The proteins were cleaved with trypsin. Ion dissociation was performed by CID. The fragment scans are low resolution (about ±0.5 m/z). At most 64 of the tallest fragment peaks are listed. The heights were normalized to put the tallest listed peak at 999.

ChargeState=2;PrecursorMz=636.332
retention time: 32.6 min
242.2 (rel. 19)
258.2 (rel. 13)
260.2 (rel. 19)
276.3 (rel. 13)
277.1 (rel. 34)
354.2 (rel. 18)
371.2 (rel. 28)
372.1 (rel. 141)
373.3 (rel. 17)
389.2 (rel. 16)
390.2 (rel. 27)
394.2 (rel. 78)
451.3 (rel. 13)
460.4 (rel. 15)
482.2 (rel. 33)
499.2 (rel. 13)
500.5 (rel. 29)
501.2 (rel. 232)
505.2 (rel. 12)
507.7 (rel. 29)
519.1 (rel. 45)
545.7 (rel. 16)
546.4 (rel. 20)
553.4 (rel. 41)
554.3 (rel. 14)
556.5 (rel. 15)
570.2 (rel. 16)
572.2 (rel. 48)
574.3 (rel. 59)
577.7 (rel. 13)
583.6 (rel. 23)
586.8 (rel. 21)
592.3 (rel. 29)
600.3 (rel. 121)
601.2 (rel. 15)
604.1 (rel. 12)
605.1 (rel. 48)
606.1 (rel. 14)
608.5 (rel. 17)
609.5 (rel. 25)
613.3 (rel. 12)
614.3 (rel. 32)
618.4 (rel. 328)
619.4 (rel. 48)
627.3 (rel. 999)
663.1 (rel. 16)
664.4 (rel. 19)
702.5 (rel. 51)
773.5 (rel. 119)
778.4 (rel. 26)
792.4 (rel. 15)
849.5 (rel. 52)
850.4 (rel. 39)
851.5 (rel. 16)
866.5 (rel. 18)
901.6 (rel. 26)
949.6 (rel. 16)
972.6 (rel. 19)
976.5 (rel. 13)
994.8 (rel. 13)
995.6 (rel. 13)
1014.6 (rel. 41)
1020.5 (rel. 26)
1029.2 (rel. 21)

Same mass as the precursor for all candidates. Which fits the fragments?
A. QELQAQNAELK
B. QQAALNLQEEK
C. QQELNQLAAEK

The answer is QELQAQNAELK, option A. Matched b and y ion counts: 15 for A, 2 for B and 5 for C.

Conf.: 99%
Peaks accounted for:
| m/z | ion |
|---|---|
| 371.2 | b3 |
| 372.1 | y3-17 |
| 482.2 | b4-17 |
| 553.4 | b5-17 |
| 554.3 | b5-17+i |
| 574.3 | y5 |
| 627.3 | parent-18^2 |
| 702.5 | y6 |
| 773.5 | y7 |
| 901.6 | y8 |
| 1014.6 | y9 |